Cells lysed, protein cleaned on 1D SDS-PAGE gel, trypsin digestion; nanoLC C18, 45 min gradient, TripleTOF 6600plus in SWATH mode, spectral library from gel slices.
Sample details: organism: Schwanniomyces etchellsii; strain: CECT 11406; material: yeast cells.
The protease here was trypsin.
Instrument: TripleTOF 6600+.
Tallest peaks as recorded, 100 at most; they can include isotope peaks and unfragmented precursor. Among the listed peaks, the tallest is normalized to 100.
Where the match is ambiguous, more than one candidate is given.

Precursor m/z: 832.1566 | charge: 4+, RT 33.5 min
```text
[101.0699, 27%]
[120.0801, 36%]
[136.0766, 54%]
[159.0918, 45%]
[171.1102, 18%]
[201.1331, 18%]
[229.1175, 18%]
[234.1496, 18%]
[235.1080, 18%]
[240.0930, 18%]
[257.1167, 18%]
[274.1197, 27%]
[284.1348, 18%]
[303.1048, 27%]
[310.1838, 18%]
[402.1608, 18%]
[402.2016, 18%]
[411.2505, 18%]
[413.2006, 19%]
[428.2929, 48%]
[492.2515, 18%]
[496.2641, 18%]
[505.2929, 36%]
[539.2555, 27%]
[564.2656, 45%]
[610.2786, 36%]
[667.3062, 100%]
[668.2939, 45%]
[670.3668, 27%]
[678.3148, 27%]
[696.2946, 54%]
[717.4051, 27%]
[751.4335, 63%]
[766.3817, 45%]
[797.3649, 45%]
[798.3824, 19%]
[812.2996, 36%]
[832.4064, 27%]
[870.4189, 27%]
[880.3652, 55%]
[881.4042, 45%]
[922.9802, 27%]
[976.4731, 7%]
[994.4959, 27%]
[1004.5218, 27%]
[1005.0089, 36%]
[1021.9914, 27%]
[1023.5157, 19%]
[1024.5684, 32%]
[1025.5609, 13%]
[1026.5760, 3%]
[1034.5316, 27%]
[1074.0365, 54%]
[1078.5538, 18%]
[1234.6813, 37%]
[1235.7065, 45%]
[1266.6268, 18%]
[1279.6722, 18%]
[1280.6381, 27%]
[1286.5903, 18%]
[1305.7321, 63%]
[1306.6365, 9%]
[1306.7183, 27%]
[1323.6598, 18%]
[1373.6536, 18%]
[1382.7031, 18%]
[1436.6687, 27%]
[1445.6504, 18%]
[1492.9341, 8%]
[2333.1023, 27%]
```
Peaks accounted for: y2 +SK at 234.1496, y5 +MSS at 539.2555, y6 +A at 610.2786, y7 +G at 667.3062, y8 +V at 766.3817, y10 +DI at 994.4959, y18++ at 922.9802, y21++ +SQS at 1074.0365, y22 +W at 2333.1023, b7 at 696.2946, b9 +PS at 880.3652, b24++ at 1280.6381, y10-H2O at 976.4731, y20-NH3++ at 1021.9914, y25-H2O++ at 1306.6365, int DLPS at 413.2006, immonium Q at 101.0699, immonium W at 159.0918
Possible sequences:
1. SGGHEDLPSIWSQSISLHTGEIDIVGAMSSSK	90%
Modifications: none
Error: +1.2 ppm
Matched intensity: 31%
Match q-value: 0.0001
Precursor neutral mass: 3324.597 Da